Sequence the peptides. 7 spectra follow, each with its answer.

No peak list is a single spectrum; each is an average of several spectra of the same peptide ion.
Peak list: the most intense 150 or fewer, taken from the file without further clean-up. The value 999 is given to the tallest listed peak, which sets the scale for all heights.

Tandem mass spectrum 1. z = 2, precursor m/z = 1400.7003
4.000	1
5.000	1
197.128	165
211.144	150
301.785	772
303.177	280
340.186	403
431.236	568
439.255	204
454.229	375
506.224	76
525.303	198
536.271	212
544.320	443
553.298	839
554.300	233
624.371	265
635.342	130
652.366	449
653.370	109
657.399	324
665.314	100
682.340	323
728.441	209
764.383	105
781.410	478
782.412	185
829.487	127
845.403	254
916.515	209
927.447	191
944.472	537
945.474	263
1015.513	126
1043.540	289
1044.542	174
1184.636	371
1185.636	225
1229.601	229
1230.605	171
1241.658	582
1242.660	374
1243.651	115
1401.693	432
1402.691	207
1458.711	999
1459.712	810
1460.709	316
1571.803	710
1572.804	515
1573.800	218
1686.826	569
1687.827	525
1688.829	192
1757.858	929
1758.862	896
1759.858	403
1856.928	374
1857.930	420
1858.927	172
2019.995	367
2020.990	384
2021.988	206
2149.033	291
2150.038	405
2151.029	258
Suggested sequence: VPLENVEYVADLGC(cam)GPGNSTALLQQR
Estimated confidence: high, 99%
Fragment assignments:
b2: 197.128
int. PL: 211.144
y2: 303.177
int. PLE: 340.186
y3: 431.236
b4: 439.255
int. PLEN: 454.229
int. NVEY: 506.224
a5: 525.303
b5-NH3: 536.271
y4: 544.320
b5: 553.298
b5 M+1: 554.300
a6: 624.371
b6-NH3: 635.342
b6: 652.366
b6 M+1: 653.370
y5: 657.399
int. PLENVE: 682.340
y6: 728.441
b7-NH3: 764.383
b7: 781.410
b7 M+1: 782.412
y7: 829.487
y8: 916.515
b8-NH3: 927.447
b8: 944.472
b8 M+1: 945.474
b9: 1043.540
b9 M+1: 1044.542
y11: 1184.636
y11 M+1: 1185.636
b11: 1229.601
b11 M+1: 1230.605
y12: 1241.658
y12 M+1: 1242.660
y12 M+2: 1243.651
y14: 1458.711
y14 M+1: 1459.712
y14 M+2: 1460.709
y15: 1571.803
y15 M+1: 1572.804
y15 M+2: 1573.800
y16: 1686.826
y16 M+1: 1687.827
y16 M+2: 1688.829
y17: 1757.858
y17 M+1: 1758.862
y17 M+2: 1759.858
y18: 1856.928
y18 M+1: 1857.930
y18 M+2: 1858.927
y19: 2019.995
y19 M+1: 2020.990
y19 M+2: 2021.988
y20: 2149.033
y20 M+1: 2150.038
y20 M+2: 2151.029

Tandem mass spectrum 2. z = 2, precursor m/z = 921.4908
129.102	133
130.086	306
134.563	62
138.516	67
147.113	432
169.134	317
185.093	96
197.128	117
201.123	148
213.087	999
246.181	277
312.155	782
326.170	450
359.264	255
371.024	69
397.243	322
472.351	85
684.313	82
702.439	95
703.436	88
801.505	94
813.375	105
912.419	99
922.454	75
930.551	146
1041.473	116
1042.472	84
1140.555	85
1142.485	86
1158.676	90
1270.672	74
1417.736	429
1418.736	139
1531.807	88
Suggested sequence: VPDIGSDEVEVTEILVK
Estimated confidence: high, 99%
Fragment assignments:
y1-H2O: 129.102
y1-NH3: 130.086
y1: 147.113
a2: 169.134
int. PD-CO: 185.093
b2: 197.128
int. VT: 201.123
int. PD: 213.087
y2: 246.181
b3: 312.155
int. PDI: 326.170
y3: 359.264
y4: 472.351
b7: 684.313
y6: 702.439
y6 M+1: 703.436
y7: 801.505
b9: 912.419
y8: 930.551
b10: 1041.473
b10 M+1: 1042.472
b11: 1140.555
y10: 1158.676
y13: 1417.736
y13 M+1: 1418.736

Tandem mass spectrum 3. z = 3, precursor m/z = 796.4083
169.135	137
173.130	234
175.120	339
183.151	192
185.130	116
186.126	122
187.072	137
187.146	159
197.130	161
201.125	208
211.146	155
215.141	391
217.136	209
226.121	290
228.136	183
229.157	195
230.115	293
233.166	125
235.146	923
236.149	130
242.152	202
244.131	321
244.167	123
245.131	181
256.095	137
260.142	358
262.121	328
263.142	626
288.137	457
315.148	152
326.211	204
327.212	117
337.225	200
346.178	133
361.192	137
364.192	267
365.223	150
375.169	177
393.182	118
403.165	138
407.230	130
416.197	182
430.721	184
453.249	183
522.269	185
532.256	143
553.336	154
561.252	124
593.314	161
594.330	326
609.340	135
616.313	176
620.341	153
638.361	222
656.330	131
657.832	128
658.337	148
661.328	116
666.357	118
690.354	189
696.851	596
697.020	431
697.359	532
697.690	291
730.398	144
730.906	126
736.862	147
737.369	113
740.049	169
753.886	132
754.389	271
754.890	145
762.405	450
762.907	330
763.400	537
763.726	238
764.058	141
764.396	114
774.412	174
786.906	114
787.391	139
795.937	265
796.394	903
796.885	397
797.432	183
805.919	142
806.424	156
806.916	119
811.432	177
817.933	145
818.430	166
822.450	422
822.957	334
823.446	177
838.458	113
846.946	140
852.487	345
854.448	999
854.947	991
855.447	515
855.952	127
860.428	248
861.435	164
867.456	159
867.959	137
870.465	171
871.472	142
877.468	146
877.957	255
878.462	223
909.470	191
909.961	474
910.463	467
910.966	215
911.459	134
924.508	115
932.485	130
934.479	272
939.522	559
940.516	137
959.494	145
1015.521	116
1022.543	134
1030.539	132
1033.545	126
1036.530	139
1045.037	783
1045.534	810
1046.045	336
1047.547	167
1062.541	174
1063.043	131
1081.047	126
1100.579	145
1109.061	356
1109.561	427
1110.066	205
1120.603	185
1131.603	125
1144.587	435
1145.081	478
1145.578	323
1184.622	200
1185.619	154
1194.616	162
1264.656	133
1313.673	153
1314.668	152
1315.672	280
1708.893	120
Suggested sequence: VAGAPEEVKQFSGISRPESWGR
Estimated confidence: fairly high, 90%
Fragment assignments:
y1: 175.120
b3: 228.136
y4-H2O++: 244.131
y11++: 616.313
y13++: 753.886
y21+++: 763.400
y21+++ M+1: 763.726
y21+++ M+2: 764.058
y21+++ M+3: 764.396
y14++: 817.933
y14++ M+1: 818.430
y15++: 867.456
y15++ M+1: 867.959
b17++: 877.468
b17++ M+1: 877.957
b17++ M+2: 878.462
y18-NH3++: 1036.530
y18++: 1045.037
y18++ M+1: 1045.534
y18++ M+2: 1046.045
y20-NH3++: 1100.579
y20++: 1109.061
y20++ M+1: 1109.561
y20++ M+2: 1110.066
y10: 1144.587
y10 M+1: 1145.578

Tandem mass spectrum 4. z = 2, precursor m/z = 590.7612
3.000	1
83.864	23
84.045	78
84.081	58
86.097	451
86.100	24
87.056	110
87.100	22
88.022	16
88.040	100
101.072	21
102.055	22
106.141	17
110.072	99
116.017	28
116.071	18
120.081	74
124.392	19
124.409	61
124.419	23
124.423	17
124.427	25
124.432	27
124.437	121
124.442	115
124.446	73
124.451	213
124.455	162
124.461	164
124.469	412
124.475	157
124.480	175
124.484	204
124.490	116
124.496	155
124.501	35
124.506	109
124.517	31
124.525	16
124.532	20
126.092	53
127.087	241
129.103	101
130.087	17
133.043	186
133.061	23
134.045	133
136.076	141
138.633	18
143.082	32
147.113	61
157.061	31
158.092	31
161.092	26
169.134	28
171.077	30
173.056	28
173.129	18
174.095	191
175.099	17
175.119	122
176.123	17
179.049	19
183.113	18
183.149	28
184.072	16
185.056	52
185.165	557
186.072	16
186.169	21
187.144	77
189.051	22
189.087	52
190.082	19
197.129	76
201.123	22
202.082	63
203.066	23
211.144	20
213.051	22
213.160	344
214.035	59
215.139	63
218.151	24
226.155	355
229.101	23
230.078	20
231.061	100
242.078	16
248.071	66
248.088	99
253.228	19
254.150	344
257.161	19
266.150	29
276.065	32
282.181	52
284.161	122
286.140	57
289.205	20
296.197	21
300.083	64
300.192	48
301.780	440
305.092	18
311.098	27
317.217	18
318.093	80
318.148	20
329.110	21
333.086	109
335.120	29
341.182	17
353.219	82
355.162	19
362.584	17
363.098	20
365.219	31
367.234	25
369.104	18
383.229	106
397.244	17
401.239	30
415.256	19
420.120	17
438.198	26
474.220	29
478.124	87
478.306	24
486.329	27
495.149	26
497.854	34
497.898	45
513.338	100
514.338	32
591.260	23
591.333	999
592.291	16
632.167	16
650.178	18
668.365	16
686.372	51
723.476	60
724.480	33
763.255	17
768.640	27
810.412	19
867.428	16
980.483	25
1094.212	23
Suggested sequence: VLSTLGDC(cam)SND
Estimated confidence: high, 99%
Fragment assignments:
Imm-L/I: 86.097
Imm-N: 87.056
Imm-L/I M+1: 87.100
Imm-D: 88.040
Imm-C(cam): 133.043
a2: 185.165
a2 M+1: 186.169
b2: 213.160
y2-H2O: 230.078
y2-NH3: 231.061
y2: 248.088
b3-H2O: 282.181
int. LGD: 286.140
b3: 300.192
y3-NH3: 318.093
int. GDC(cam): 333.086
y3: 335.120
int. DC(cam)S: 363.098
b4-H2O: 383.229
b4: 401.239
int. LSTL: 415.256
int. GDC(cam)S: 420.120
y4-NH3: 478.124
y4: 495.149
y6-NH3: 650.178
b7-H2O: 668.365
b7: 686.372
y7-NH3: 763.255

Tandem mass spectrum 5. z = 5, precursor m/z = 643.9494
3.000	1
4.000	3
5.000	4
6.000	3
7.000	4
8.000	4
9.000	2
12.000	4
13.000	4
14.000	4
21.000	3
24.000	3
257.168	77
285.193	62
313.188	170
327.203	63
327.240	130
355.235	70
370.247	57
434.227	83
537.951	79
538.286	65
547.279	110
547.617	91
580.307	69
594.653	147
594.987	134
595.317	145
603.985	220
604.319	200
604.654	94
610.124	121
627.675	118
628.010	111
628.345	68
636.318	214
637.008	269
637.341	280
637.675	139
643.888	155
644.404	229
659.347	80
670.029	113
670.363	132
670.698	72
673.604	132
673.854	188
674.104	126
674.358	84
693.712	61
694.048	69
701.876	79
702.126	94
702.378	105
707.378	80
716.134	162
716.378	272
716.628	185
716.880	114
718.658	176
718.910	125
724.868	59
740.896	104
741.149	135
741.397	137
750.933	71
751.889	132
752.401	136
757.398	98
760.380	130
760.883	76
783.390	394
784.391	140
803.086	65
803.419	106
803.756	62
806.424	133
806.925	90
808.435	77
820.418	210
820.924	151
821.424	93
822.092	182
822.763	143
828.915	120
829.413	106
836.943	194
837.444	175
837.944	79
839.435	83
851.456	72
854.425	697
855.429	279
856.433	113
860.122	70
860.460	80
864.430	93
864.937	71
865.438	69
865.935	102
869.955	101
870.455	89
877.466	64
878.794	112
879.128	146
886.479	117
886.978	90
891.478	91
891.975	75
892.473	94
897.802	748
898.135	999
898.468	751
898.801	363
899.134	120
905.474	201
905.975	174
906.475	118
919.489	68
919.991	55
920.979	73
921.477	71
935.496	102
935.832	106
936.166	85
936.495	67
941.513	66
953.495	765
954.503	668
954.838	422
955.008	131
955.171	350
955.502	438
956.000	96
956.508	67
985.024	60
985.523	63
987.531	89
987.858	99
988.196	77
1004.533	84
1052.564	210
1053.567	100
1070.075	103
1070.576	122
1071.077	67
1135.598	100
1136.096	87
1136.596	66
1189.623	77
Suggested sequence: VGVVGIGGLGHMGIKLAHAMGAHVVAFTTSEAK
Estimated confidence: high, 99%
Fragment assignments:
int. GVVG: 313.188
int. VGIG: 327.203
a4: 327.240
b4: 355.235
y4: 434.227
y6: 636.318
y13++: 659.347
y14++: 724.868
y22+++: 757.398
y15++: 760.380
y15++ M+1: 760.883
y7: 783.390
y7 M+1: 784.391
y23+++: 803.086
y23+++ M+1: 803.419
y23+++ M+2: 803.756
y24+++: 822.092
y16++: 828.915
y16++ M+1: 829.413
y8: 854.425
y8 M+1: 855.429
y8 M+2: 856.433
y17++: 864.430
y17++ M+1: 864.937
y17++ M+2: 865.438
y17++ M+3: 865.935
y26+++: 878.794
y26+++ M+1: 879.128
y27+++: 897.802
y27+++ M+1: 898.135
y27+++ M+2: 898.468
y27+++ M+3: 898.801
y18++: 920.979
y18++ M+1: 921.477
y28+++: 935.496
y28+++ M+1: 935.832
y28+++ M+2: 936.166
y28+++ M+3: 936.495
b20-NH3++: 941.513
y9: 953.495
y9 M+1: 954.503
y19++: 985.024
y19++ M+1: 985.523
y30+++: 987.531
y30+++ M+1: 987.858
y30+++ M+2: 988.196
y10: 1052.564
y10 M+1: 1053.567
y21++: 1070.075
y21++ M+1: 1070.576
y21++ M+2: 1071.077
y22++: 1135.598
y22++ M+1: 1136.096
y22++ M+2: 1136.596
y11: 1189.623

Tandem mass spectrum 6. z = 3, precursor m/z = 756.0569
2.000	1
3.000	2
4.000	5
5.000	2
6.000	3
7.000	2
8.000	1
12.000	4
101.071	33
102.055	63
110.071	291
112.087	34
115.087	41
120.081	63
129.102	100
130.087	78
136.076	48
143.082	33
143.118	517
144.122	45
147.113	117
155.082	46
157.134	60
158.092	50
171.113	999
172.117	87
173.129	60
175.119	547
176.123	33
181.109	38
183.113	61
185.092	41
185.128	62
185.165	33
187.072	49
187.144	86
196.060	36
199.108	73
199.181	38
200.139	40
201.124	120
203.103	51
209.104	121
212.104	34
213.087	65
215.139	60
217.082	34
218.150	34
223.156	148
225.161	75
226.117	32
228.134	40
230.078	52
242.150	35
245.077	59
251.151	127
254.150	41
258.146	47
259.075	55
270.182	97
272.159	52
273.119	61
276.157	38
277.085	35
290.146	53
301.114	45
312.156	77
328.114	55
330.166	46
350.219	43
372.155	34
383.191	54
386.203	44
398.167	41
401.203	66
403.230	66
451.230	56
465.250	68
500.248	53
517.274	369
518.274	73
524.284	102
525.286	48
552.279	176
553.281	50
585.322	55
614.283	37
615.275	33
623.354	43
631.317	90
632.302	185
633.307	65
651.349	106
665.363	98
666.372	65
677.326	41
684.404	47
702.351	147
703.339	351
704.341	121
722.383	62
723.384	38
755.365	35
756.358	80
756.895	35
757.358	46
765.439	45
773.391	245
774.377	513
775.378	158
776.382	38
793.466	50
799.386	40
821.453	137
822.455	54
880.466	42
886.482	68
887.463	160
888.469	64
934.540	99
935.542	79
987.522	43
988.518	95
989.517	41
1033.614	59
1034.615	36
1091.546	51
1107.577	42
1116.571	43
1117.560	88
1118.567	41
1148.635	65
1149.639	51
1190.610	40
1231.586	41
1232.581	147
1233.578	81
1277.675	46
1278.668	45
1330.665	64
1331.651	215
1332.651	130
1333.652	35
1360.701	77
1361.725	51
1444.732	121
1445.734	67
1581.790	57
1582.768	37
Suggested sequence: VAVTELAHIVDETLAAN(deam)N(deam)LDR
Estimated confidence: high, 99%
Fragment assignments:
Imm-E: 102.055
Imm-H: 110.071
Imm-R-NH3: 112.087
a2: 143.118
a2 M+1: 144.122
y1-NH3: 158.092
b2: 171.113
b2 M+1: 172.117
y1: 175.119
y1 M+1: 176.123
int. AVT-H2O: 254.150
b3: 270.182
int. AVT: 272.159
y2-NH3: 273.119
y2: 290.146
int. VTE-H2O: 312.156
int. VTE: 330.166
int. HIV: 350.219
y3-NH3: 386.203
int. AVTE: 401.203
y3: 403.230
int. ELAH: 451.230
int. HIVD: 465.250
y4-H2O: 500.248
y5-H2O: 615.275
a8: 793.466
b8: 821.453
b8 M+1: 822.455
b9: 934.540
b9 M+1: 935.542
b10: 1033.614
b10 M+1: 1034.615
b11: 1148.635
b11 M+1: 1149.639
b12: 1277.675
b12 M+1: 1278.668
b13-H2O: 1360.701
b13-H2O M+1: 1361.725
y14: 1582.768

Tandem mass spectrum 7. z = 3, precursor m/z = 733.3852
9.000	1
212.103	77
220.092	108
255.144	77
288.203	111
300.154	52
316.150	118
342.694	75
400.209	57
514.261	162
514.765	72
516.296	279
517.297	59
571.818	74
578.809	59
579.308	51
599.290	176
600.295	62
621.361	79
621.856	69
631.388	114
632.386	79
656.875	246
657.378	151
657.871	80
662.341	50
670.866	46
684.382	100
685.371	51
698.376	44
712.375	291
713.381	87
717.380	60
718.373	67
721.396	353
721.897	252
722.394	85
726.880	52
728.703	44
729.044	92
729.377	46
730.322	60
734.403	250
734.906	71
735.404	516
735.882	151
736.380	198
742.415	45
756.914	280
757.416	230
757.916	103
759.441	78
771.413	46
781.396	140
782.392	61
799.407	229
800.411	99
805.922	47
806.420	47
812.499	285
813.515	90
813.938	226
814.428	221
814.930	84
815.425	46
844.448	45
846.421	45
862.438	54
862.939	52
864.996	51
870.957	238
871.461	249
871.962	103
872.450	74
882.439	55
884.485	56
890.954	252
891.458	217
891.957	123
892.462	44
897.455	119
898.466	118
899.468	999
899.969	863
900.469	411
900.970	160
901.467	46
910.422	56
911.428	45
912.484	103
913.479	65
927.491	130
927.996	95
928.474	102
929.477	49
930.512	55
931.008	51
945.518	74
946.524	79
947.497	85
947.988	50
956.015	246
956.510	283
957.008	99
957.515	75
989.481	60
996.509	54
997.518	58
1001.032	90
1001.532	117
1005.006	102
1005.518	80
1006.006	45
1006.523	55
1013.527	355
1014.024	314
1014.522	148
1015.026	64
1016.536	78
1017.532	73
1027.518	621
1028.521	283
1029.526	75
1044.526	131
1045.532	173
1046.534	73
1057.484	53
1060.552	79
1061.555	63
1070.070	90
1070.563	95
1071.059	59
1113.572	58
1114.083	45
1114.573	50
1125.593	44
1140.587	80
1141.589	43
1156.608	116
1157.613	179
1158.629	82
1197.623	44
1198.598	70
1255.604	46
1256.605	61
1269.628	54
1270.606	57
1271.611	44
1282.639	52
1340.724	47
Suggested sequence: VNRDNISLDLGN(deam)N(deam)AEAVILR
Estimated confidence: fairly high, 90%
Fragment assignments:
y2: 288.203
int. EAV: 300.154
int. SLD: 316.150
b7++: 400.209
b9++: 514.261
b9++ M+1: 514.765
b5: 599.290
b5 M+1: 600.295
y18+++: 662.341
a6: 684.382
b6: 712.375
b6 M+1: 713.381
a7: 771.413
b7-H2O: 781.396
b7-H2O M+1: 782.392
b7: 799.407
b7 M+1: 800.411
a8: 884.485
b8: 912.484
b8 M+1: 913.479
b9: 1027.518
b9 M+1: 1028.521
b9 M+2: 1029.526
b11: 1197.623
y12-NH3: 1269.628

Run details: Source species: Escherichia coli. Fragmented by HCD.